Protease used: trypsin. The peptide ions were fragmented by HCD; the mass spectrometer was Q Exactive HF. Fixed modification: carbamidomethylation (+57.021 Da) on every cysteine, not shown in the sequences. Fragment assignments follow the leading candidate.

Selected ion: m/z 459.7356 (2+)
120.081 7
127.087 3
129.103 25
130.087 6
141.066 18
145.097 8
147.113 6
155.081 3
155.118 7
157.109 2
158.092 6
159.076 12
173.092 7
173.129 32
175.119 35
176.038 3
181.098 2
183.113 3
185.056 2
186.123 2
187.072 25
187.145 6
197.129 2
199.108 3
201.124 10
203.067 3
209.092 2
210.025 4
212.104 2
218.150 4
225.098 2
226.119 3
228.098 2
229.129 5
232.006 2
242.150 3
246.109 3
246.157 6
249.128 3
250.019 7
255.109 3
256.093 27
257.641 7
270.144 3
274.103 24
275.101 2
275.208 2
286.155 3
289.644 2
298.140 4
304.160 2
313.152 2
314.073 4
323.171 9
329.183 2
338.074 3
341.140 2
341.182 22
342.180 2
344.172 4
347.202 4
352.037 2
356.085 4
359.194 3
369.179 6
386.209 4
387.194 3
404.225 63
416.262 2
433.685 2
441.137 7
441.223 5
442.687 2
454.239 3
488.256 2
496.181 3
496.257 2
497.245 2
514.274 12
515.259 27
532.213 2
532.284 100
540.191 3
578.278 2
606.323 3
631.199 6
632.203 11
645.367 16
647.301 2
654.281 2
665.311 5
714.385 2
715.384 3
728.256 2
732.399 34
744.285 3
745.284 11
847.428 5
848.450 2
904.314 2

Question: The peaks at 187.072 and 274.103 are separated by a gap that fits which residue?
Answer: A gap of 87.031 fits serine (S), residue mass 87.032.

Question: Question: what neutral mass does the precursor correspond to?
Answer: Take the m/z, subtract 1.00728, multiply what remains by 2, and you get 917.457 Da.

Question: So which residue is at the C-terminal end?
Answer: Arginine, symbol R.

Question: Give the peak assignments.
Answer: 175.12 y1 +R, 246.16 y2 +A, 347.20 y3 +T, 404.23 y4 +G, 532.28 y5 +Q, 645.37 y6 +I, 732.40 y7 +S, 847.43 y8 +D, 187.07 b2 +AD, 274.10 b3 +S, 157.11 y1-H2O, 158.09 y1-NH3, 229.13 y2-NH3, 514.27 y5-H2O, 515.26 y5-NH3, 257.64 y5-H2O++, 714.39 y7-H2O, 256.09 b3-H2O, 369.18 b4-H2O, 159.08 a2, 246.11 a3, 145.10 int. TA-CO, 155.08 int. TA-H2O, 173.09 int. TA, 173.13 int. SI-CO, 183.11 int. SI-H2O, 185.06 int. DS-H2O, 201.12 int. SI, 203.07 int. DS, 242.15 int. IQ, 329.18 int. SIQ

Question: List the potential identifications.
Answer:
- ADSIQGTAR, very strong, 99%

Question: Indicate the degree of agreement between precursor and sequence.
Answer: Theoretical m/z = 459.7356, thus error = 0.0 ppm.

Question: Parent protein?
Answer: Putative tenascin-XA (TNXA, Q16473), residues 230 to 238 (other genes whose proteins hold it: 1).

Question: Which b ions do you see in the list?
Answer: b2 and b3.